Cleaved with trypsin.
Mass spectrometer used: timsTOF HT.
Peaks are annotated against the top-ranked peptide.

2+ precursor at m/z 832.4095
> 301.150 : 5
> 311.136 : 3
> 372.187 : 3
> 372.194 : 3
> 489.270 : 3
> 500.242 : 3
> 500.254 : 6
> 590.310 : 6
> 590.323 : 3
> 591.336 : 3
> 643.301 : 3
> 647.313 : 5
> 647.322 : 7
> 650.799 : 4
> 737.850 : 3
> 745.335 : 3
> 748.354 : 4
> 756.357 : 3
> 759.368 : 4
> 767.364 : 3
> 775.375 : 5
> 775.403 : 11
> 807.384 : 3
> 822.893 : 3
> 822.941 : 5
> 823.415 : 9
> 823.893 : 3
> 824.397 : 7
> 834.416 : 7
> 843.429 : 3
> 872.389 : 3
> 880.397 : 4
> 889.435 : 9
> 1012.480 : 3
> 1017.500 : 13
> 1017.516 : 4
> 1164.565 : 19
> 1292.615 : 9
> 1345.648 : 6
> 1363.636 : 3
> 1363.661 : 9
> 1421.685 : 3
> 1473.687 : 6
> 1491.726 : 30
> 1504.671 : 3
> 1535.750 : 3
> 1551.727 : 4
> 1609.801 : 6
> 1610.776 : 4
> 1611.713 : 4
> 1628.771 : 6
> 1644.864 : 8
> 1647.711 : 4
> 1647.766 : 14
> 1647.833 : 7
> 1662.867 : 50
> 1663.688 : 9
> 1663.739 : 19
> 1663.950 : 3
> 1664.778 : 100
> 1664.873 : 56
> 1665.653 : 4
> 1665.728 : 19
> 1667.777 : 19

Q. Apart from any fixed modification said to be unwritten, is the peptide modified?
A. Nope.

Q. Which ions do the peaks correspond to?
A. 489.270 y4, 590.310 y5 +T, 775.403 y7 +GQ, 889.435 y8 +N, 1017.500 y9 +Q, 1164.565 y10 +F, 1292.615 y11 +Q, 1363.661 y12 +A, 1491.726 y13 +Q, 301.150 b3 +TAQ, 372.187 b4 +A, 500.242 b5 +Q, 647.313 b6 +F, 775.375 b7 +Q, 1345.648 y12-H2O, 1473.687 y13-H2O, 737.850 y13-NH3++, 872.389 b8-NH3, 823.415 precursor-H2O++, 823.893 precursor-NH3++

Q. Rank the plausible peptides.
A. {"TAQAQFQNGQTDQVK": "99%"}